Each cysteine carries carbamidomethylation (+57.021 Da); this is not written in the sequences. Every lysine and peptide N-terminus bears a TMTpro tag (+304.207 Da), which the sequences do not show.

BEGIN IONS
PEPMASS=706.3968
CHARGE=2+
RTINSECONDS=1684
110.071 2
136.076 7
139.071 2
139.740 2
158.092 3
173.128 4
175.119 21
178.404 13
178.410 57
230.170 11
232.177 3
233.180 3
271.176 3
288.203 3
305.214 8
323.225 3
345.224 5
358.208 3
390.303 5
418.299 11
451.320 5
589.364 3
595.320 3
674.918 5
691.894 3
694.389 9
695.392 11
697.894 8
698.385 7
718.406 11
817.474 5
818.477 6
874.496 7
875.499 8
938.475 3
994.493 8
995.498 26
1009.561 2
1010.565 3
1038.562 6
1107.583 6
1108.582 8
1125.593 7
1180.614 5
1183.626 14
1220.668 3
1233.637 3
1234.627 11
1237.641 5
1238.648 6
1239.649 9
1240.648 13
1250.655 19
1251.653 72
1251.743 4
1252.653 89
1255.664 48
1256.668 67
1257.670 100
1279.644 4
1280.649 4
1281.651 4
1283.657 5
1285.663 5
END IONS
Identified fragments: 136.076 imm. Y, 158.092 y1-NH3, 175.119 y1, 271.176 y2-NH3, 288.203 y2, 305.214 cleaved tag, 358.208 y3-NH3, 390.303 a1, 418.299 b1, 589.364 b3, 595.320 y5, 694.389 y6, 718.406 b4, 817.474 b5, 874.496 b6, 994.493 y9
ID: LGNEVGYSIR (0.90)
Calculated mass: 1410.7792 Da; Error: -0.1 ppm; Matched intensity: 13%; Bond coverage: 7 of 9; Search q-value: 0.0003; Measured neutral mass: 1410.779 Da; Stretches of unproven order: G2-N3, Y7-S8

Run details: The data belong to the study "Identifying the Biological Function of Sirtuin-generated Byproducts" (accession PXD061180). The specimen is from Homo sapiens. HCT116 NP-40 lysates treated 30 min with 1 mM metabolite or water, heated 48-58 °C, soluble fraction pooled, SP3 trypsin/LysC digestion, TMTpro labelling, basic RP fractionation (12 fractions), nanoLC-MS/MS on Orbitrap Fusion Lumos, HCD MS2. Recorded for this sample: strain: HCT116; material: cell lysate; extract: soluble fraction after 48-58 °C heat gradient; multiplexed treatments: water control, O-acetyl-ADP-ribose, ADP-ribose, nicotinamide, NAD, AMP (1 mM each). Enzyme: trypsin. Fragment spectra were generated by HCD and measured on Orbitrap Fusion Lumos.